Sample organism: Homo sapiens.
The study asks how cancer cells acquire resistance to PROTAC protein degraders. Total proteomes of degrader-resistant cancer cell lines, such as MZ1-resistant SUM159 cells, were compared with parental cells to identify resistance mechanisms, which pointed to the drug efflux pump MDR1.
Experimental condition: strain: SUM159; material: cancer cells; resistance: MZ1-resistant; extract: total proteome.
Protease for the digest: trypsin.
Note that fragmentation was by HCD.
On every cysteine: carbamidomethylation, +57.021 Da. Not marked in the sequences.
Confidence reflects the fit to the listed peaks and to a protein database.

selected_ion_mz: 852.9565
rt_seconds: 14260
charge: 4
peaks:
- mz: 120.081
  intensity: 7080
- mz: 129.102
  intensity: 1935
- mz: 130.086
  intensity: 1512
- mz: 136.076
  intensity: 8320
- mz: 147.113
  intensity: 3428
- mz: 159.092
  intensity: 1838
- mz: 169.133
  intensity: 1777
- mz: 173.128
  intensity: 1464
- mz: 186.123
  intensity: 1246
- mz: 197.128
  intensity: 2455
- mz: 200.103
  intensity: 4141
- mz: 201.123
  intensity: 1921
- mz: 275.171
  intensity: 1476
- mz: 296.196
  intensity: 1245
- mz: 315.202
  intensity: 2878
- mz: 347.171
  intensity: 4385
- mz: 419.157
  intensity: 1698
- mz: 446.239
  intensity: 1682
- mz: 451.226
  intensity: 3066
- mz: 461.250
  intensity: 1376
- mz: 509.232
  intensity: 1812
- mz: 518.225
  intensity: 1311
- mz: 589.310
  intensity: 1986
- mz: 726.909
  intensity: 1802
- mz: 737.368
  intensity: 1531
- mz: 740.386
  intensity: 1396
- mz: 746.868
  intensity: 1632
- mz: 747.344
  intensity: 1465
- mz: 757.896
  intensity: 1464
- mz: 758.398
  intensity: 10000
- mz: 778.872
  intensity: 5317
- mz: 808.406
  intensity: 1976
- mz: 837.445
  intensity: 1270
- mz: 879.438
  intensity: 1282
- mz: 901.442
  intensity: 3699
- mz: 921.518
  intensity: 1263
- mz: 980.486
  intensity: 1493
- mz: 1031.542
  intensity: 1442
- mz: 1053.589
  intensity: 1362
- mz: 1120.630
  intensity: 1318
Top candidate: LGLAEQSVLAALSQAVSLTPPGQEFPPAM(+15.99)VDAGK
Certainty: 0.60
Precursor neutral mass: 3407.797 Da
Fragment annotation:
120.081	immonium F
129.102	y1-H2O
130.086	y1-NH3
147.113	y1
186.123	y2-H2O
275.171	y3
451.226	y9²⁺
509.232	internal-PPGQE
778.872	y15²⁺
837.445	y9-CH4SO
901.442	y9
1053.589	b11